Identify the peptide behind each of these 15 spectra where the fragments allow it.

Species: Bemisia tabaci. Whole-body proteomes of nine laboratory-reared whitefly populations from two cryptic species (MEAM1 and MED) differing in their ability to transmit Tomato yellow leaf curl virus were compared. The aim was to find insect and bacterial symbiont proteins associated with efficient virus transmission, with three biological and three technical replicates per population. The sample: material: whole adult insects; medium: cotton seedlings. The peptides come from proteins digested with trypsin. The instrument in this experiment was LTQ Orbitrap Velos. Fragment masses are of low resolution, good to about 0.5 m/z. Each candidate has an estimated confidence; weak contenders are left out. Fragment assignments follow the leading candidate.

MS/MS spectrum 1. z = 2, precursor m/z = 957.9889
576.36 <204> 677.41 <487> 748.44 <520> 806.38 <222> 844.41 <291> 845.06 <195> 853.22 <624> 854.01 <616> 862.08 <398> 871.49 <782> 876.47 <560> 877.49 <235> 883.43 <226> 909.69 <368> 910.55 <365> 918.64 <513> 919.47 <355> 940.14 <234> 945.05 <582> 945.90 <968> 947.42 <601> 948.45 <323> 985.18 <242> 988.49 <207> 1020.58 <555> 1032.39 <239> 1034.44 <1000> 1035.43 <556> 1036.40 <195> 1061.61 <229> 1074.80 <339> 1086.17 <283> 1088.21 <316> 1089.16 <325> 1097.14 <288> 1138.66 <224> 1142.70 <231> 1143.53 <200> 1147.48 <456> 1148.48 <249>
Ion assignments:
  677.41 y(6)
  806.38 y(7)
  844.41 y(15)++
  883.43 b(8)
  919.47 y(8)
  1032.39 y(9)
Interpretation: LNIN(deam)GQELLIEESEANK (55%); else LNINGQ(deam)ELLIEESEANK (10%)
Same sequence; the site is what is uncertain.

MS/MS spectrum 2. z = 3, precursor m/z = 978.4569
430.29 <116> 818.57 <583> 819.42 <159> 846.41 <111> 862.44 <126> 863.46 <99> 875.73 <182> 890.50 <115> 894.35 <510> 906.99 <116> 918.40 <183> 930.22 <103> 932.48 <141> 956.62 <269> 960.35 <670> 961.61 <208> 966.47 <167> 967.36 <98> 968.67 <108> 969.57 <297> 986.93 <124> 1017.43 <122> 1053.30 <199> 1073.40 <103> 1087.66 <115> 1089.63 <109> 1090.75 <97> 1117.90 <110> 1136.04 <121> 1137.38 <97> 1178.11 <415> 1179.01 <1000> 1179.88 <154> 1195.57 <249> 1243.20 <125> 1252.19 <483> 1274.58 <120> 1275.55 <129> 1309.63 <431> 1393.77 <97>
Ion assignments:
  430.29 y(4)
  846.41 y(8)
  930.22 b(18)++
  960.35 y(9)
  986.93 b(19)++
  1053.30 b(10)
  1073.40 y(10)
  1117.90 b(21)++
  1195.57 b(23)++
  1243.20 b(24)-H2O++
  1252.19 b(24)++
  1309.63 b(25)++
Interpretation: EGVGNYGYNVSTGEFGDLINM(ox)GVLDPAK at M+1 (60%)

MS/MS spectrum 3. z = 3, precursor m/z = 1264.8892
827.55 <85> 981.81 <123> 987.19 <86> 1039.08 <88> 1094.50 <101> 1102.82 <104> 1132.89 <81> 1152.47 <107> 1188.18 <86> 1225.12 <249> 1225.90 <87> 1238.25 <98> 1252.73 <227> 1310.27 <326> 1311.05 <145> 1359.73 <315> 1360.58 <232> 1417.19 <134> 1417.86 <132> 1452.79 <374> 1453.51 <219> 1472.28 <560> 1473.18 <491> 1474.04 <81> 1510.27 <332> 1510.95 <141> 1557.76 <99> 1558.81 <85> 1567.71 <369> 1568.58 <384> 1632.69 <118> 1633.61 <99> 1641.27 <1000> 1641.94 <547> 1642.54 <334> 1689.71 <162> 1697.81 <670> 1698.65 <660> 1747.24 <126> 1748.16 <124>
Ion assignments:
  981.81 y(18)++
  987.19 y(9)
  1102.82 y(20)++ or b(21)-H2O++
  1152.47 y(21)++
  1188.18 y(22)++
  1238.25 y(11)
  1252.73 y(23)++
  1310.27 y(24)++
  1359.73 y(25)++
  1417.19 y(26)++
  1452.79 y(27)++
  1510.27 y(28)++
  1567.71 y(29)++
  1641.27 y(30)++
  1697.81 y(31)++
  1747.24 y(32)++
Interpretation: SPLVIFDDADVDEAVEIAHNAIFANHGQNC(mmts)C(mmts)AGSR at M+2 (90%)
Backbone bonds with an ion: 15 of 34
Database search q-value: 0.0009
From protein: Aldehyde dehydrogenase domain-containing protein (BEMITA_LOCUS203, A0AAI8Y605)
Position in protein: 264-298

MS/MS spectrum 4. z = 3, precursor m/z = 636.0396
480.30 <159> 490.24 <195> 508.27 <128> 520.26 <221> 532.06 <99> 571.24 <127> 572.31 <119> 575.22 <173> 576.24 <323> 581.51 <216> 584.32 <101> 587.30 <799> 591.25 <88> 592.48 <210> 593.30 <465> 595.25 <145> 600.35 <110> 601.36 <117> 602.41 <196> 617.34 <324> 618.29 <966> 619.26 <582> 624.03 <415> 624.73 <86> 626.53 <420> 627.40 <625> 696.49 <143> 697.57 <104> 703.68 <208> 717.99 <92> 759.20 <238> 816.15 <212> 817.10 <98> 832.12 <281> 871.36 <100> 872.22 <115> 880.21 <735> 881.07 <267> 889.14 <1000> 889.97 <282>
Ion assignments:
  591.25 y(10)++
  593.30 y(15)+++
  696.49 y(6)
  703.68 y(12)++
  717.99 b(12)++
  816.15 b(14)++
  832.12 y(14)++
  880.21 b(15)++
  889.14 y(15)++
Interpretation: KNEQPQQVEKPKPVKK at M+1 (98%)
Backbone bonds with an ion: 8 of 15
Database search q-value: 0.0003
From protein: RING-type E3 ubiquitin transferase (BEMITA_LOCUS9929, A0A9P0AEA1)
Position in protein: 452-467

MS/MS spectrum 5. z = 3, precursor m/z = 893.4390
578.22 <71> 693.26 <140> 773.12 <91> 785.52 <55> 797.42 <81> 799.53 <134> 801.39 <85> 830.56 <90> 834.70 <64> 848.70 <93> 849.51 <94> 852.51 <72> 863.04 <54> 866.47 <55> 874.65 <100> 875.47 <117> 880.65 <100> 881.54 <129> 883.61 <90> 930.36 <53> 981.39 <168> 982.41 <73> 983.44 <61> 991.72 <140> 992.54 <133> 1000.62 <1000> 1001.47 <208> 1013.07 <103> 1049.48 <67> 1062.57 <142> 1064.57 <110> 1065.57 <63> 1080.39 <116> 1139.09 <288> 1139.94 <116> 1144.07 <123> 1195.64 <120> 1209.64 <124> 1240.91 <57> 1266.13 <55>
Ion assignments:
  773.12 y(13)++
  799.53 b(15)++
  830.56 y(22)+++
  852.51 y(7)
  981.39 y(8)
  982.41 y(8) isotope
  991.72 y(18)-H2O++
  1000.62 y(18)++
  1013.07 b(19)++
  1062.57 b(20)++ or y(9)-H2O
  1064.57 y(19)++
  1080.39 y(9)
  1139.09 y(20)++
  1144.07 b(21)++
  1195.64 y(21)++
  1209.64 b(22)++
  1266.13 b(23)++
Interpretation: GMVIC(mmts)KPGTAEVNNHVEAQVYMLK at M+1 (90%)
Backbone bonds with an ion: 13 of 23
From protein: Elongation factor Tu (BEMITA_LOCUS9145, A0A9P0F3I3)
Position in protein: 343-366

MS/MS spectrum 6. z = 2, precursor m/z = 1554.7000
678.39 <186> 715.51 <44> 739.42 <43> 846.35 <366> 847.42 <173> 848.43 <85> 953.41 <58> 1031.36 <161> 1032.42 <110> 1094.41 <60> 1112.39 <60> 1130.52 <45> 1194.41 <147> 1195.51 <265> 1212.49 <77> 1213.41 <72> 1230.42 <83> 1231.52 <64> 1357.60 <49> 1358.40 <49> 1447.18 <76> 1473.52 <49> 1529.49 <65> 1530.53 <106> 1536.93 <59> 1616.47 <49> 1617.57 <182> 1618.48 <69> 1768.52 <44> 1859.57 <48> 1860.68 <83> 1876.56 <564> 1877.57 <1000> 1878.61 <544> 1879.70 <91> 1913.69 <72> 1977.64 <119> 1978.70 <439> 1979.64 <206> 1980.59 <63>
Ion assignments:
  678.39 y(5)
  846.35 y(7)
  847.42 y(7) isotope
  953.41 b(8)-H2O
  1032.42 y(9)
  1112.39 b(10)-NH3
  1195.51 y(10)
  1212.49 b(11)-H2O
  1230.42 b(11)
  1231.52 b(11) isotope
  1358.40 y(11)
  1447.18 y(25)++
  1473.52 y(12)
  1530.53 y(13)
  1617.57 y(14)
  1618.48 y(14) isotope
  1859.57 y(16)-H2O
  1860.68 y(16)-NH3
  1877.57 y(16)
  1878.61 y(16) isotope
  1978.70 y(17)
  1979.64 y(17) isotope
Interpretation: TIEELQQESATPYSGDYYGQ(deam)PAPENYR at M+1 (30%); else TIEELQ(deam)QESATPYSGDYYGQPAPENYR at M+1 (25%); else TIEELQQ(deam)ESATPYSGDYYGQPAPENYR at M+1 (15%); else TIEELQQESATPYSGDYYGQPAPENYR at M+2 (10%)
Deamidation and a 13C precursor both add about 1 Da.
From protein: Uncharacterized protein (BEMITA_LOCUS10393, A0A9P0F720)
Position in protein: 52-78

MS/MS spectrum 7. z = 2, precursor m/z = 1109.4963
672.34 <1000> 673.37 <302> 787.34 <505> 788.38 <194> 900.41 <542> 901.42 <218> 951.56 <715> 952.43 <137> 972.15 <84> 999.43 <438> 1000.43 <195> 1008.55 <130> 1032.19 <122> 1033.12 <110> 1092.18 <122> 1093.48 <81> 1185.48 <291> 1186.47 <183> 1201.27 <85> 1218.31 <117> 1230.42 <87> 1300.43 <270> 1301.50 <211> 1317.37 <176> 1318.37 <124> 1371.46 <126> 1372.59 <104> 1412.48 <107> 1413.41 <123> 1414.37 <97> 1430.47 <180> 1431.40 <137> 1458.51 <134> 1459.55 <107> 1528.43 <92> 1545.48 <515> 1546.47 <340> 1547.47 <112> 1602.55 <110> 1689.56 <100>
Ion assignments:
  672.34 y(6)
  673.37 y(6) isotope
  787.34 y(7)
  788.38 y(7) isotope
  900.41 y(8)
  901.42 y(8) isotope
  951.56 y(18)++
  999.43 y(9)
  1000.43 y(9) isotope
  1008.55 y(19)++
  1185.48 y(10)
  1186.47 y(10) isotope
  1201.27 b(12)-H2O
  1300.43 y(11)
  1301.50 y(11) isotope
  1371.46 y(12)
  1372.59 y(12) isotope
  1413.41 b(14)-H2O
  1414.37 b(14)-H2O isotope
  1458.51 y(13)
  1459.55 y(13) isotope
  1528.43 b(15)-H2O
  1545.48 y(14)
  1602.55 y(15)
  1689.56 y(16)
Interpretation: SN(deam)NPDSGSSADWVLDPDELAK (60%); else SNN(deam)PDSGSSADWVLDPDELAK (25%)
From protein: Aminotransferase class I/classII large domain-containing protein (BEMITA_LOCUS7983, A0A9P0A8X4)
Position in protein: 189-209

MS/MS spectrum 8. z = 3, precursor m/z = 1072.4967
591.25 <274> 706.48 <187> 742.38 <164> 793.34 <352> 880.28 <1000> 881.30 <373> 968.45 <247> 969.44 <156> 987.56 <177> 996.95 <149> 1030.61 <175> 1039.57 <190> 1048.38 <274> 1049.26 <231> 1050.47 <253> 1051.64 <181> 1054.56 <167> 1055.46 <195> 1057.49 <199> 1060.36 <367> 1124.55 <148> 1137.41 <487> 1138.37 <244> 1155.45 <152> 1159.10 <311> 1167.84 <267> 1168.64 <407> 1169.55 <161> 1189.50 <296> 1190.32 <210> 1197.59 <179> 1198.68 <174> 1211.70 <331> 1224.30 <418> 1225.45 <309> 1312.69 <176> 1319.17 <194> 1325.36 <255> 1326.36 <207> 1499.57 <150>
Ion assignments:
  742.38 b(7)
  880.28 y(9)
  881.30 y(9) isotope
  968.45 b(9)
  969.44 b(9) isotope
  987.56 b(18)-H2O++
  996.95 b(18)++
  1048.38 y(10)-H2O
  1049.26 y(10)-H2O isotope
  1124.55 y(21)++
  1137.41 y(11)
  1138.37 y(11) isotope
  1168.64 b(21)++
  1224.30 y(12)
  1325.36 y(13)
  1326.36 y(13) isotope
  1499.57 b(14) or y(28)-H2O++
Interpretation: AKEQGVELLTQ(deam)GMIEDFTSAWNSDGESGSK (35%); else AKEQGVELLTQGMIEDFTSAWN(deam)SDGESGSK (35%); else AKEQGVELLTQGMIEDFTSAWNSDGESGSK at M+1 (15%)
Deamidation and a 13C precursor both add about 1 Da.
From protein: Methyltransferase type 11 domain-containing protein (BEMITA_LOCUS8650, A0A9P0AG78)
Position in protein: 216-245

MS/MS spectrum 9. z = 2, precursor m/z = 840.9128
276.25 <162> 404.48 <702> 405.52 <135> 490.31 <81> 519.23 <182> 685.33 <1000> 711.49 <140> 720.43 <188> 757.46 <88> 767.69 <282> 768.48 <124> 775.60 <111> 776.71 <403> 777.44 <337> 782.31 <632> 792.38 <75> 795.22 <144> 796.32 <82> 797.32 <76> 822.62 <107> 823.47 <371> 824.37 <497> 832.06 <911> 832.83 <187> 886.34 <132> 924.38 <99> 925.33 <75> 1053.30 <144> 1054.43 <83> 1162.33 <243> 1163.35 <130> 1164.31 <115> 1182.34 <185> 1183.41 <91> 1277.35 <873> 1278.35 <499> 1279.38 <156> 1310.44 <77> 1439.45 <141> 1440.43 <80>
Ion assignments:
  519.23 y(4)
  720.43 y(11)++
  767.69 b(12)++
  795.22 y(6)
  796.32 y(6) isotope
  832.06 parent-H2O++
  886.34 b(7)
  924.38 y(7)
  925.33 y(7) isotope
  1053.30 y(8)
  1054.43 y(8) isotope
  1162.33 b(9)
  1163.35 b(9) isotope
  1182.34 y(9)
  1183.41 y(9) isotope
  1277.35 b(10)
  1278.35 b(10) isotope
  1310.44 y(10)
  1439.45 y(11)
  1440.43 y(11) isotope
Interpretation: IQEKEEEFEN(deam)TRK (95%)
Backbone bonds with an ion: 9 of 12
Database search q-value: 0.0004
From protein: Myosin heavy chain, muscle (BEMITA_LOCUS1370, A0A9P0A0Z4)
Position in protein: 1578-1590

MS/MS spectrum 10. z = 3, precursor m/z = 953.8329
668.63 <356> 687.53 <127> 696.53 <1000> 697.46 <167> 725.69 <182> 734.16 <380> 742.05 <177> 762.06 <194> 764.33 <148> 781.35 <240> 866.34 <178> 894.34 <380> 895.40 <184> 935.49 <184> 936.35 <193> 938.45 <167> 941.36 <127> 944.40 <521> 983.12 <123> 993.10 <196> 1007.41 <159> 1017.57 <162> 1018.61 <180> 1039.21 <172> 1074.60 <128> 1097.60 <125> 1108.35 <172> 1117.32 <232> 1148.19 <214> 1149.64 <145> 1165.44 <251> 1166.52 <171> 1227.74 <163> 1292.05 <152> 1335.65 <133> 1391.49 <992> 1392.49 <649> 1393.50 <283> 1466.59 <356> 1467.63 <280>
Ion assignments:
  668.63 b(13)++
  696.53 y(12)++
  734.16 b(14)++
  762.06 y(13)++
  781.35 y(6)
  866.34 b(17)-H2O++
  894.34 y(7)
  895.40 y(7) isotope
  938.45 b(9)-NH3
  1007.41 y(8)
  1017.57 y(18)++
  1039.21 b(20)++
  1108.35 y(9)
  1165.44 y(10)
  1166.52 y(10) isotope
  1292.05 b(24)++
  1335.65 b(13)
  1391.49 y(12)
  1392.49 y(12) isotope
  1466.59 b(14)
  1467.63 b(14) isotope
Interpretation: AKLQIGNVMPLGLMPEGTIIC(mmts)NLEEK at M+2 (75%); else AKLQIGN(deam)VMPLGLMPEGTIIC(mmts)NLEEK at M+1 (10%)
Deamidation and a 13C precursor both add about 1 Da.
From protein: Large ribosomal subunit protein uL2 (BEMITA_LOCUS7002, A0A9P0AD58)
Position in protein: 94-119

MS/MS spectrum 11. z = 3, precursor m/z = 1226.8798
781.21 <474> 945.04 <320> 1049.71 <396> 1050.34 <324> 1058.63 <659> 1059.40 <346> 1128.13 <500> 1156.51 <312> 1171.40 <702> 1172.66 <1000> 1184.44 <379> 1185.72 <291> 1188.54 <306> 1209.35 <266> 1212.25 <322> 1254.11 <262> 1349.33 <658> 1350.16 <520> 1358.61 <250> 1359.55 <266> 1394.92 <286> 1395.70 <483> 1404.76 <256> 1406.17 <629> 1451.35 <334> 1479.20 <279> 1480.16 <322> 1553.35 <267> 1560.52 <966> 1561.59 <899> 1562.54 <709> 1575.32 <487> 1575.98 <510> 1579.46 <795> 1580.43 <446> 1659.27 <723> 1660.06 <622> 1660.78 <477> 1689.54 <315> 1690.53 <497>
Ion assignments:
  945.04 b(16)++
  1049.71 y(19)++
  1171.40 y(11)
  1184.44 y(21)++
  1358.61 b(23)++
  1406.17 y(25)++
  1480.16 y(26)++
  1553.35 y(27)++
  1560.52 y(14)
  1561.59 y(14) isotope
  1579.46 b(13)
  1580.43 b(13) isotope
  1689.54 y(15)
Interpretation: C(mmts)SEGC(mmts)FFITN(deam)DLRPVIVEPYEPIDDSDGLPDK at M+2 (65%); else C(mmts)SEGC(mmts)FFITNDLRPVIVEPYEPIDDSDGLPDK at M+3 (25%)
Deamidation and a 13C precursor both add about 1 Da.
From protein: RRM domain-containing protein (BEMITA_LOCUS9693, A0A9P0AGH0)
Position in protein: 259-290

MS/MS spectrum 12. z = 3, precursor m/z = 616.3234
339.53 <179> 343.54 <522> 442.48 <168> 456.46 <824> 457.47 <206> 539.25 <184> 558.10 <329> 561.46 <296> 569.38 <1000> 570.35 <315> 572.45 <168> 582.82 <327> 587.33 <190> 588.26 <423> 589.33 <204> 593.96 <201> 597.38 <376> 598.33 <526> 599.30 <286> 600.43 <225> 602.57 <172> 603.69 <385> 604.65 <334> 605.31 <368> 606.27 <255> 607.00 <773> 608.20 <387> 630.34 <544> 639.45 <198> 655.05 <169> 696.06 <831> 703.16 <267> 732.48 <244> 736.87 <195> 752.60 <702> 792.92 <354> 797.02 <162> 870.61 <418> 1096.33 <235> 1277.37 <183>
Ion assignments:
  456.46 y(4)
  457.47 y(4) isotope
  558.10 b(12)++
  569.38 y(5)
  570.35 y(5) isotope
  587.33 b(7)-H2O
  588.26 b(7)-NH3
  589.33 b(7)-NH3 isotope
  605.31 b(7)
  630.34 b(13)-H2O++
  639.45 b(13)++
  696.06 b(14)++
  703.16 y(12)++
  732.48 y(6)
  752.60 b(15)++
Interpretation: AANGGAYPPDLSYIIPAR at M+1 (90%)
Backbone bonds with an ion: 6 of 17
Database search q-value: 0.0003
From protein: Cytochrome c1 (BEMITA_LOCUS985, A0A9N9ZZY1)
Position in protein: 168-185

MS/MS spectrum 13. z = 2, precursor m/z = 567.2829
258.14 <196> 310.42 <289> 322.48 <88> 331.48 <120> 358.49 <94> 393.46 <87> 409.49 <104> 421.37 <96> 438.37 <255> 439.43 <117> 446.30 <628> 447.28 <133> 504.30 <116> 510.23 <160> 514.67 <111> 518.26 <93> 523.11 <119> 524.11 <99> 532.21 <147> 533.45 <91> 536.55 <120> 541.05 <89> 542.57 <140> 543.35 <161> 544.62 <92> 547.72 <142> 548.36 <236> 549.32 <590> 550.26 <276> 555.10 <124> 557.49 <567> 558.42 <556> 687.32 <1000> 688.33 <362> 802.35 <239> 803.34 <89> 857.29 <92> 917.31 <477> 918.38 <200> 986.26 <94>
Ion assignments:
  258.14 y(2)-H2O
  446.30 b(4)
  447.28 b(4) isotope
  543.35 b(5)
  557.49 parent-H2O++
  687.32 y(7)
  688.33 y(7) isotope
  802.35 y(8)
  803.34 y(8) isotope
  857.29 b(9)
  917.31 y(9)
  918.38 y(9) isotope
Interpretation: SKDDPSAGVEK at M+1 (99%)
Backbone bonds with an ion: 5 of 10
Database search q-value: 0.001
From protein: Apoptotic chromatin condensation inducer in the nucleus (BEMITA_LOCUS9754, A0A9P0F407)
Position in protein: 284-294

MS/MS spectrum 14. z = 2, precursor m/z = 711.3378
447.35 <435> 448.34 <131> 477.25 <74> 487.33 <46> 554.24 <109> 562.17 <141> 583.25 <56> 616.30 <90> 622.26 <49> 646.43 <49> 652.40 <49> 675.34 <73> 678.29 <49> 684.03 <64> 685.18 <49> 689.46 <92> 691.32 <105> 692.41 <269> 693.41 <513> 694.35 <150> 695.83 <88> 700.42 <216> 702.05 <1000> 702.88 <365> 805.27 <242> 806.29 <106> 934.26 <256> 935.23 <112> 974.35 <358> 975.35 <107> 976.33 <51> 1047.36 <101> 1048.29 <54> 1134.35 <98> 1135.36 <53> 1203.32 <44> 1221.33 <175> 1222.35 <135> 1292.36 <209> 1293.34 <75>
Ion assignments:
  447.35 y(4)
  448.34 y(4) isotope
  487.33 b(5)
  562.17 y(5)
  616.30 b(6)
  691.32 y(6)
  702.05 parent-H2O++
  805.27 y(7)
  806.29 y(7) isotope
  934.26 y(8)
  935.23 y(8) isotope
  974.35 b(9)
  975.35 b(9) isotope
  1047.36 y(9)
  1048.29 y(9) isotope
  1134.35 y(10)
  1135.36 y(10) isotope
  1203.32 y(11)-H2O
  1221.33 y(11)
  1222.35 y(11) isotope
  1292.36 y(12)
  1293.34 y(12) isotope
Interpretation: KASSLENEDSANR at M+1 (99%)
Backbone bonds with an ion: 9 of 12
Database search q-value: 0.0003
From protein: La-related protein 1 (BEMITA_LOCUS5467, A0A9P0CB05)
Position in protein: 1298-1310

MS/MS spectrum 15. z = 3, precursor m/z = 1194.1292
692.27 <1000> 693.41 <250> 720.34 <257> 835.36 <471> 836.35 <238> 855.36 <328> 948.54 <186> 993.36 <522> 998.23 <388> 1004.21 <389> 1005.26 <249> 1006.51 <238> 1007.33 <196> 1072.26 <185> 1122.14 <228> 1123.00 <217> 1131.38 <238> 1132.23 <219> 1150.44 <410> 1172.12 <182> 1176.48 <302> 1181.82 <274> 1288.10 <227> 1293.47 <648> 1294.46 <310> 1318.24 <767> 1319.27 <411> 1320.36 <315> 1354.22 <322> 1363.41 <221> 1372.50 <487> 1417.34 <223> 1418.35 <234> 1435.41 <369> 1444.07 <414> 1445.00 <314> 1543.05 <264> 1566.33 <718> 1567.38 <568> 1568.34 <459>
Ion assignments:
  692.27 y(6)
  693.41 y(6) isotope
  720.34 b(6)
  835.36 b(7)
  836.35 b(7) isotope
  855.36 y(7)
  948.54 b(17)-H2O++
  993.36 b(9)
  1004.21 y(8)
  1005.26 y(8) isotope
  1072.26 b(19)-H2O++ or b(10)-H2O
  1131.38 b(20)++
  1288.10 b(23)++
  1293.47 y(22)++
  1318.24 y(11)
  1319.27 y(11) isotope
  1363.41 y(24)-H2O++
  1372.50 y(24)++
  1417.34 y(12)
  1418.35 y(12) isotope
  1444.07 b(25)++
  1566.33 y(13)
  1567.38 y(13) isotope
Interpretation: HKNQVIDGTPC(mmts)DDENNSVC(mmts)VEGQC(mmts)YPVGC(mmts)DR at M+2 (75%); else HKN(deam)QVIDGTPC(mmts)DDENNSVC(mmts)VEGQC(mmts)YPVGC(mmts)DR at M+1 (5%)
Deamidation and a 13C precursor both add about 1 Da.